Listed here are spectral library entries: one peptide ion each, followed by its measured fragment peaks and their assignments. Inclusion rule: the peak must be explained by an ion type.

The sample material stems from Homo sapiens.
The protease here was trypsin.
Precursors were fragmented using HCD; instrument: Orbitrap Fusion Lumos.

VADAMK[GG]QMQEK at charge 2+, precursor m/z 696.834
<143.117, 30> a2
<147.112, 14> y1
<171.112, 30> b2
<258.108, 16> int QE
<258.143, 19> a3
<276.155, 24> y2
<286.139, 45> b3
<357.179, 16> b4
<387.192, 12> y3-17
<404.214, 16> y3
<518.753, 21> y7(2+)
<535.257, 31> y4
<554.271, 14> y8(2+)
<611.780, 43> y9(2+)
<646.289, 20> y5-17
<647.297, 31> y10(2+)
<663.315, 52> y5
<730.364, 17> b6
<905.453, 100> y6
<1036.488, 59> y7
<1107.528, 41> y8
<1222.557, 50> y9
<1293.616, 21> y10
Conf.: 0.99